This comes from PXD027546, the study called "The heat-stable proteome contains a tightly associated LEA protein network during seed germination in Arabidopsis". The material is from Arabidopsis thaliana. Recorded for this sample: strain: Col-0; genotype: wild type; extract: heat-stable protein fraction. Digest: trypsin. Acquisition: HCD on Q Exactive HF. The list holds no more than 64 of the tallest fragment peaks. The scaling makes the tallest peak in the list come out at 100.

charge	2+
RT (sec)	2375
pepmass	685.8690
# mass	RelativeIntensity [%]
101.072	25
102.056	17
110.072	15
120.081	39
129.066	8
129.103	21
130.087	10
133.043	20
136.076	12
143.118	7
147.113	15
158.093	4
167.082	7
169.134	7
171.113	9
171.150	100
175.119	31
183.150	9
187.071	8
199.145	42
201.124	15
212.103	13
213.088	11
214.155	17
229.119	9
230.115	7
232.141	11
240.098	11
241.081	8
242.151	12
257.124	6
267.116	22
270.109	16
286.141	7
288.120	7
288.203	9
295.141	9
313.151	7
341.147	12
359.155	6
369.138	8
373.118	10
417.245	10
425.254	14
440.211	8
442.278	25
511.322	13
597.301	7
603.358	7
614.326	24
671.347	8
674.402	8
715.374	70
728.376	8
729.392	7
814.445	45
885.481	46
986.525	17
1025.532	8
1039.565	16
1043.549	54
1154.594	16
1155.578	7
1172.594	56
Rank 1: VVEGTAVTD[Carbamidomethyl]PIGR
Confidence in the match: 90%
Mods: carbamidomethylation on D9 | Chemical formula: C58H99N17O21 | Monoisotopic mass: 1369.7201 Da | Precursor error: +2.4 ppm | Explained intensity: 61% | Bond coverage: 10 of 12 | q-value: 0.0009 | Taxon: Arabidopsis thaliana | Observed mass: 1369.723 Da
Explained peaks: 102.056: E immonium, 143.118: AV-CO internal, 158.093: y1-NH3, 171.113: AV internal, 171.150: a2, 175.119: y1, 187.071: EG internal, 199.145: b2, 201.124: VT internal, 212.103: GTA-H2O internal, 229.119: VE internal, 230.115: GTA internal, 232.141: y2, 270.109: D[Carbamidomethyl]P internal, 286.141: VEG internal, 288.120: EGT internal, 359.155: EGTA internal, 425.254: y4-NH3, 442.278: y4, 597.301: y5-NH3, 614.326: y5, 715.374: y6, 814.445: y7, 885.481: y8, 986.525: y9, 1025.532: y10-H2O, 1043.549: y10, 1172.594: y11